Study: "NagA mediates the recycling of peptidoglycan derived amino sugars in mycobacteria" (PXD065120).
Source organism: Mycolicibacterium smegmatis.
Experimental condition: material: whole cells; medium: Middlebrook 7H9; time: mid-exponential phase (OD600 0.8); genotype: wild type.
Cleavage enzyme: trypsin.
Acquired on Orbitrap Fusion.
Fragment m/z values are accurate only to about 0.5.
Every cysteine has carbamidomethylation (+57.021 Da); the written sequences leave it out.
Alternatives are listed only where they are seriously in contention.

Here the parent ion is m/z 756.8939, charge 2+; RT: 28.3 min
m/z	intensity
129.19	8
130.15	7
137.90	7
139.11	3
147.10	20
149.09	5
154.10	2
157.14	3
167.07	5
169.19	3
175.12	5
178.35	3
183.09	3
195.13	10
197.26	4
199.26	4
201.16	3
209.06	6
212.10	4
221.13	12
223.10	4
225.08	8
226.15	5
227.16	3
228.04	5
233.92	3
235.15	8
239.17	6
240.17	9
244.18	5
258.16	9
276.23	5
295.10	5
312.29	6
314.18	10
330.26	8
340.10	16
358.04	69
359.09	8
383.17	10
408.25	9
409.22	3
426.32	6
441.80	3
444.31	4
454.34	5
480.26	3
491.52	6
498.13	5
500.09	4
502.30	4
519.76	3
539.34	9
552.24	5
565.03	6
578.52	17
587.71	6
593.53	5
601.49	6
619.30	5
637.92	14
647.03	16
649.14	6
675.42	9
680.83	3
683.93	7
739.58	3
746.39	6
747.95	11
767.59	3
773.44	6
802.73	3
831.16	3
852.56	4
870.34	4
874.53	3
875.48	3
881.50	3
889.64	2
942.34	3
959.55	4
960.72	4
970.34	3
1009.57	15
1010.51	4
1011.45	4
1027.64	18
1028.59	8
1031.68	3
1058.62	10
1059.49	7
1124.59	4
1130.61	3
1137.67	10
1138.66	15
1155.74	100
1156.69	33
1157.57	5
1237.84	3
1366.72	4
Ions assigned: y1 at 147.10 | y2 at 276.23 | y4 at 502.30 | y6 at 773.44 | y8 at 959.55 | y8++ at 480.26 | y9 at 1058.62 | y10 at 1155.74 | y10++ at 578.52 | y11++ at 647.03 | y12++ at 675.42 | b2 at 221.13 | b3 at 358.04 | b10 at 1124.59 | b12 at 1366.72 | y1-H2O at 129.19 | y2-H2O at 258.16 | y10-H2O at 1137.67 | y10-NH3 at 1138.66 | y11-H2O++ at 637.92 | b3-H2O at 340.10 | a3 at 330.26 | prec-H2O++ at 747.95 | b3 13C at 359.09 | y9 13C at 1059.49 | y10 13C at 1156.69
Plausible peptides:
#1 YGHPVADRDLLEK (confidence 0.99)
Formula: C67H105N19O21
Calculated monoisotopic mass: 1511.7732 Da
Precursor error: +0.0 ppm
Measured neutral mass: 1511.773 Da